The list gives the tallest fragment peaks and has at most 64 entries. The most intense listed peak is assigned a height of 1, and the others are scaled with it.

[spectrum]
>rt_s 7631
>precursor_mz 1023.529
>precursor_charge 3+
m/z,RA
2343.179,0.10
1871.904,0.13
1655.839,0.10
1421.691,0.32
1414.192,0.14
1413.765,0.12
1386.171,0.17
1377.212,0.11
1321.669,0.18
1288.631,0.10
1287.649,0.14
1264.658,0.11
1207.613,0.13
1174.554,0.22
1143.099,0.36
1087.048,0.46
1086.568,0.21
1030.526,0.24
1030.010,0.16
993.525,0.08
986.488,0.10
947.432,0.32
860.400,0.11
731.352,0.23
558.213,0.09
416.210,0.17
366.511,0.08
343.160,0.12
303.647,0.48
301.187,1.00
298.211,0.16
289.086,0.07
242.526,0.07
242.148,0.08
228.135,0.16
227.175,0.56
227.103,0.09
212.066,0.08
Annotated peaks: 301.187 y3 | 416.210 y4 | 731.352 y7 | 860.400 y8 | 947.432 y9 | 1174.554 y11 | 1287.649 y12 | 986.488 y18++ | 1030.010 y19++ | 1086.568 y20++ | 1143.099 y21++ | 1207.613 y22++ | 1264.658 y23++ | 1321.669 y24++ | 1386.171 y25++ | 1421.691 y26++ | 227.175 b2 | 298.211 b3 | 993.525 b9-NH3 | 228.135 int. NI
Likeliest peptide: LLAENNEIISNIRDSVINLSESVEDGPK, probability 99%
Modified residues: none
Chemical formula: C130H218N36O49
Theoretical neutral mass: 3067.5673 Da
Bonds covered: 16 of 27
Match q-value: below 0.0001
Taxon: Homo sapiens
Order not shown by the fragments: N11-V16, N18-L19, S22-E24, G26-K28

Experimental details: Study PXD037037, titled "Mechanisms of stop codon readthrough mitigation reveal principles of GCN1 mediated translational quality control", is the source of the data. Organisms in this study: Caenorhabditis elegans and Homo sapiens. Protein digestion was performed with trypsin. For these measurements the instrument was Q Exactive HF and fragmentation was done by HCD.